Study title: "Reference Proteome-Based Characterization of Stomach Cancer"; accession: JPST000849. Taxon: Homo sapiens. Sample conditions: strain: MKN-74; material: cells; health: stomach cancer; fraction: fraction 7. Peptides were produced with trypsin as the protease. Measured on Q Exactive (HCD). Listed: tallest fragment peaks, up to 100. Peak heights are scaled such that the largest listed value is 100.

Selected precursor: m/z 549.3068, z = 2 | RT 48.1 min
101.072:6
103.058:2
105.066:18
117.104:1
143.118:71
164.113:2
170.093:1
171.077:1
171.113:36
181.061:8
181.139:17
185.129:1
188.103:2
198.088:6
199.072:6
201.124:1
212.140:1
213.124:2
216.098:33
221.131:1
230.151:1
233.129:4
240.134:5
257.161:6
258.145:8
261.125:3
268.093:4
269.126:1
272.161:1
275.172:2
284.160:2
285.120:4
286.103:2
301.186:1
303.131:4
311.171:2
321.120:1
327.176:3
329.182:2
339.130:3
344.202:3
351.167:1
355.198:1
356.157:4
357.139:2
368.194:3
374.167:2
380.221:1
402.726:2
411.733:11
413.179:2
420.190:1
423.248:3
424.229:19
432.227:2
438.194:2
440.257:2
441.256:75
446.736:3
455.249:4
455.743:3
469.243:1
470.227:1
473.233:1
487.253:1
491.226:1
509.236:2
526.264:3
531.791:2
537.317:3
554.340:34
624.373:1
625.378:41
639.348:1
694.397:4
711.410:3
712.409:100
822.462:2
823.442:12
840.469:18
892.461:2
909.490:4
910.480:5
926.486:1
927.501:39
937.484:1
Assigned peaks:
mz,ion
181.139,y1 +R(+6)
344.202,y2 +Y
441.256,y3 +P
554.340,y4 +L
625.378,y5 +A
712.409,y6 +S
840.469,y7 +Q
927.501,y8 +S
171.113,b2 +GL
258.145,b3 +S
473.233,b5 +QS
164.113,y1-17
327.176,y2-17
423.248,y3-18
424.229,y3-17
537.317,y4-17
694.397,y6-18
822.462,y7-18
823.442,y7-17
411.733,y7-18^2
909.490,y8-18
910.480,y8-17
455.249,y8-18^2
455.743,y8-17^2
240.134,b3-18
368.194,b4-18
526.264,b6-18
639.348,b7-18
143.118,a2
230.151,a3
185.129,internal AL
188.103,internal SQ-28
198.088,internal SQ-18
201.124,internal LS
216.098,internal SQ
233.129,internal PY-28
261.125,internal PY
272.161,internal SAL
285.120,internal SQS-18
303.131,internal SQS
311.171,internal LSQ-18
329.182,internal LSQ
374.167,internal SQSA
101.072,Imm-Q
Candidates, best first:
1. GLSQSALPYR(+6) | 0.99
Modifications: a heavy SILAC label on R10 | Theoretical neutral mass: 1096.5972 Da | Error: +1.6 ppm | Bonds covered: 8 of 9 | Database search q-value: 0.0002 | Protein's organism: Homo sapiens | Stretches of unproven order: G1-L2